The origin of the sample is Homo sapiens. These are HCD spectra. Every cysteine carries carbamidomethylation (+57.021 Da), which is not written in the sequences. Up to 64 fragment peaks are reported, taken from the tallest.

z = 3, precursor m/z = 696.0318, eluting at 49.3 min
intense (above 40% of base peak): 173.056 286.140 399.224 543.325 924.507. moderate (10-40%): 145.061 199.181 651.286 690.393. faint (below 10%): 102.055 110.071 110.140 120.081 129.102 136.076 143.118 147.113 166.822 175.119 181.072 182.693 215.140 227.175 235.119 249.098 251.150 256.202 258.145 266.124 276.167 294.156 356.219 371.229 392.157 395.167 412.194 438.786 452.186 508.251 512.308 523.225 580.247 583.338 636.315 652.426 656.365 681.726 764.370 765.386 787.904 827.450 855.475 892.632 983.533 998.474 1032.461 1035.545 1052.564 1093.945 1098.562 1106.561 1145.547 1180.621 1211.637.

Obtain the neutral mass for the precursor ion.
Subtract 1.00728 from the m/z and multiply the result by 3: 2085.074 Da.

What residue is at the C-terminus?
Arginine, written R.

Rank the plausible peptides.
(+43.01)-ELLLAGEHQQPHFPGLTR (confident)

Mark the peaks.
imm. E 102.06; imm. H 110.07; imm. F 120.08; a1 145.06; b1 173.06; y1 175.12; int(LL-CO) 199.18; int(LT) 215.14; int(LL) 227.18; int(PH) 235.12; a2 258.15; int(HQ) 266.12; y2 276.17; b2 286.14; a3 371.23; int(EHQ) 395.17; b3 399.22; int(GEHQ) 452.19; b4 512.31; int(EHQQ) 523.23; y5 543.33; y6 690.39; y7 827.45; y8 924.51; y9-NH3 1035.55; y9 1052.56; y10 1180.62

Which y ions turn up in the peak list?
y1, y2, y5, y6, y7, y8, y9 and y10.

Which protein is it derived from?
Nuclear pore complex protein Nup205 (NUP205, Q92621), residues 110 to 127.

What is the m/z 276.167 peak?
m/z 276.167 is assigned as y2, that is, the last 2 residues (TR), charge 1+.